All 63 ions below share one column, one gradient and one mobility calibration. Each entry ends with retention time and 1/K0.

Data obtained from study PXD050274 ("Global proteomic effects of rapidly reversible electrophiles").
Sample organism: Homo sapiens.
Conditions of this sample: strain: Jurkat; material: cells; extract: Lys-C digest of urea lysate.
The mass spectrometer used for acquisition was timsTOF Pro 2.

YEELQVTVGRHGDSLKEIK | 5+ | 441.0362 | 25.7 min | 0.761
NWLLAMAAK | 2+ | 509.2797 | 39.5 min | 0.830
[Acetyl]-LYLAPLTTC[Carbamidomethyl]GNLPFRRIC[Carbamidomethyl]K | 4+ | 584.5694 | 36.5 min | 0.850
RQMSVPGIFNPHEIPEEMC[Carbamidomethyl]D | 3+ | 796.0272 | 37.3 min | 0.919
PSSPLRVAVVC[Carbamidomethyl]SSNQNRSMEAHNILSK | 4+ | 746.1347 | 28.0 min | 0.985
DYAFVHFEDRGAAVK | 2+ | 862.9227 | 30.2 min | 1.135
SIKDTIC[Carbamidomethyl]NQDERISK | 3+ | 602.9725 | 21.8 min | 0.857
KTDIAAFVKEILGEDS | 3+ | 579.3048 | 49.4 min | 0.775
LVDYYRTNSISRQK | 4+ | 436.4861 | 21.0 min | 0.749
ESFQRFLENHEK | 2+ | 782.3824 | 27.1 min | 1.014
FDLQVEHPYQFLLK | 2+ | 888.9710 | 40.5 min | 1.151
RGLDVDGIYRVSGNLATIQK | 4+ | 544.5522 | 34.1 min | 0.810
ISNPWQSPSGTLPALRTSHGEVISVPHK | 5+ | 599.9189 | 32.9 min | 0.878
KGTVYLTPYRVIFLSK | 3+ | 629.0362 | 36.5 min | 0.909
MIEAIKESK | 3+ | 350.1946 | 18.8 min | 0.707
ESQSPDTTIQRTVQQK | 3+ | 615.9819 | 21.4 min | 0.840
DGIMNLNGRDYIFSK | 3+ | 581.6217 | 36.3 min | 0.784
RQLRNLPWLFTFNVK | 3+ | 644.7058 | 40.9 min | 0.882
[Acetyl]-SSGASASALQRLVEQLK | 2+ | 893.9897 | 45.3 min | 1.199
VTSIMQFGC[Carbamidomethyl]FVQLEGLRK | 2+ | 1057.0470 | 43.6 min | 1.248
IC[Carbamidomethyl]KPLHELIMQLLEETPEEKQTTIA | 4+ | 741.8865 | 46.1 min | 0.858
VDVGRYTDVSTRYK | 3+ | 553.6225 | 23.7 min | 0.829
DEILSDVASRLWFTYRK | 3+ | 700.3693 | 45.0 min | 0.921
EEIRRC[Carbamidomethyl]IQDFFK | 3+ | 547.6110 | 32.3 min | 0.784
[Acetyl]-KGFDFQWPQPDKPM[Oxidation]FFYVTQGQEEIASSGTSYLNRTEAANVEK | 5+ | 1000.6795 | 39.3 min | 1.152
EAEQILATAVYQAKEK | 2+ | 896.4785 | 31.3 min | 1.183
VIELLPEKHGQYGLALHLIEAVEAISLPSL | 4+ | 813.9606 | 56.4 min | 0.868
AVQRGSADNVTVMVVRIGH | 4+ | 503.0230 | 29.6 min | 0.810
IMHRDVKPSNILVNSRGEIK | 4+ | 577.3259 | 22.6 min | 0.867
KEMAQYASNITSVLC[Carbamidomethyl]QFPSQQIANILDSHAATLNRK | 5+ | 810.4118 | 46.3 min | 0.997
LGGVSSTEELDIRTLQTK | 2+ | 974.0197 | 31.4 min | 1.234
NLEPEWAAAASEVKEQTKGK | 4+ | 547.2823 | 31.1 min | 0.809
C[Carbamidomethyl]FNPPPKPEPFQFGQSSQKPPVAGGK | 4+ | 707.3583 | 29.3 min | 0.995
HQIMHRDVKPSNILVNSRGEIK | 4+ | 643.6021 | 21.9 min | 0.912
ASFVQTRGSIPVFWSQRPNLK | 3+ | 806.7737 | 35.4 min | 1.022
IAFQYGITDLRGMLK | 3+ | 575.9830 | 41.5 min | 0.859
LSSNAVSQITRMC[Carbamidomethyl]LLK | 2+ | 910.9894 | 35.9 min | 1.184
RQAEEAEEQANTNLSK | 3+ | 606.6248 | 16.5 min | 0.853
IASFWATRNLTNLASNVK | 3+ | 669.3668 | 38.4 min | 0.903
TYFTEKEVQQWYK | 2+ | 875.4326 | 32.0 min | 1.084
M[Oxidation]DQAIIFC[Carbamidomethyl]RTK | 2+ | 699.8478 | 25.0 min | 0.992
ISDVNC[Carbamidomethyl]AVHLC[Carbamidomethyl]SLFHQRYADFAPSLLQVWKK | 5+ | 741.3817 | 43.1 min | 0.958
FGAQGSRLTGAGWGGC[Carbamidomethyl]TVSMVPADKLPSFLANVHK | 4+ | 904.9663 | 39.6 min | 1.091
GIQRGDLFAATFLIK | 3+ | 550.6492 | 41.4 min | 0.841
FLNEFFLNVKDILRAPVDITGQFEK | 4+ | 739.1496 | 52.0 min | 0.903
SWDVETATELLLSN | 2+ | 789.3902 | 51.9 min | 1.008
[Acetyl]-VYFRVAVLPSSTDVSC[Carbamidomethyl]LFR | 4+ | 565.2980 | 43.9 min | 0.865
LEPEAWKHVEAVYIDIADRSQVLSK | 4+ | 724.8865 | 42.1 min | 0.965
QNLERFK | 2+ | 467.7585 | 17.4 min | 0.808
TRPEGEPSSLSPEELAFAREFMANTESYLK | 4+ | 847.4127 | 46.8 min | 1.031
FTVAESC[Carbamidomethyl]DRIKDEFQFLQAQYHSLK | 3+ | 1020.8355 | 40.7 min | 1.180
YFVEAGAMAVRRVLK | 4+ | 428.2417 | 33.3 min | 0.709
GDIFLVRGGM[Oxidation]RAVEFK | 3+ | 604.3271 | 30.2 min | 0.889
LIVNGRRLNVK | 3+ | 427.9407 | 21.0 min | 0.761
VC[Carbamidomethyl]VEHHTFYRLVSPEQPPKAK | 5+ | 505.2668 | 23.5 min | 0.860
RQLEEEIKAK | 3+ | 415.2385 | 16.3 min | 0.713
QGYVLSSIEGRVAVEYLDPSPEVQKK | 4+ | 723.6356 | 38.1 min | 0.965
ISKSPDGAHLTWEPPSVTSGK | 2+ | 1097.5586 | 28.0 min | 1.210
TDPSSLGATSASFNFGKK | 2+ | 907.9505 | 29.6 min | 1.194
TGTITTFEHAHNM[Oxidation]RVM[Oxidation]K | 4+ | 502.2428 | 18.1 min | 0.775
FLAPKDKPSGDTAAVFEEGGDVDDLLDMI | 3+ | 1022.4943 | 49.3 min | 1.052
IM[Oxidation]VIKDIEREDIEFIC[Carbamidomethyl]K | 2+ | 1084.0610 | 35.7 min | 1.244
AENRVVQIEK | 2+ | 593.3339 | 18.1 min | 0.884